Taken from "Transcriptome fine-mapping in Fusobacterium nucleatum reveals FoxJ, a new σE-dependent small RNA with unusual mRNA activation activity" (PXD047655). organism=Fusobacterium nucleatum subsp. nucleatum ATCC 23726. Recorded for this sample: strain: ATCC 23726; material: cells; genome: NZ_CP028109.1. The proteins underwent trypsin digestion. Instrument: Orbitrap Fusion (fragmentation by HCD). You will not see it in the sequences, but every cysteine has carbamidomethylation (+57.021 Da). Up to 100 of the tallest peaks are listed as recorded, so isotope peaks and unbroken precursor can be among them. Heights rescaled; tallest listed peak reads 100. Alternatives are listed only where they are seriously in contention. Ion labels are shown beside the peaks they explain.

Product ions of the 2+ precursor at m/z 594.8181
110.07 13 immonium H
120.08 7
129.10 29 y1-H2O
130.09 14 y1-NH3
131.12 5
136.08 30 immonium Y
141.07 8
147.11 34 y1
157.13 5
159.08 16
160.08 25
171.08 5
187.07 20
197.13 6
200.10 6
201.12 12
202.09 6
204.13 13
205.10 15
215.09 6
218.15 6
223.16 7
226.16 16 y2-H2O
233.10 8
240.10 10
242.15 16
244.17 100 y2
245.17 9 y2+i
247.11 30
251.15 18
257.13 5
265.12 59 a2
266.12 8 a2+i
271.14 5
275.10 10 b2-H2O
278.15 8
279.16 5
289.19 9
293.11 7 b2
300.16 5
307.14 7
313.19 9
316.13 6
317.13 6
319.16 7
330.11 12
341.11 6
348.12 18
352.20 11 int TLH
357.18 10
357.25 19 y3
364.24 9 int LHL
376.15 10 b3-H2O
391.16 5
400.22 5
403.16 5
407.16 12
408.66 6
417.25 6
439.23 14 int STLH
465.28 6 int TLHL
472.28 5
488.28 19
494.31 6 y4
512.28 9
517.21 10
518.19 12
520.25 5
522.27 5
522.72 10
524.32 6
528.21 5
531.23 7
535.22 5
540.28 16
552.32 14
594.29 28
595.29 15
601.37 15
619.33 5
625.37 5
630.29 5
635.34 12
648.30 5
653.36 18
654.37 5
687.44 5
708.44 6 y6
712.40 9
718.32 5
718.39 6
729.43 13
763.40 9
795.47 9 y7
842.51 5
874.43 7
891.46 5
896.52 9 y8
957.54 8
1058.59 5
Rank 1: EYTSTLHLPK
Assignment confidence: 99%
Mods: none | Elemental formula: C54H85N13O17 | Calculated monoisotopic mass: 1187.6186 Da | Precursor error: +2.5 ppm | Bond coverage: 7 of 9 | Source protein: Isoleucine--tRNA ligase (ileS, Q8RH47) | Protein positions: 5-14 | Taxon: Fusobacterium nucleatum | Order not fixed by the main ion series: E1-Y2, T5-L6
Looks chimeric with: MTDIQIAQAAK/2 at m/z 595.32, with 218.15 y2 | 233.10 b2 | 289.19 y3 | 348.12 b3 | 417.25 y4 | 488.28 y5 | 601.37 y6 | 729.43 y7 | 842.51 y8 | 957.54 y9 | 1058.59 y10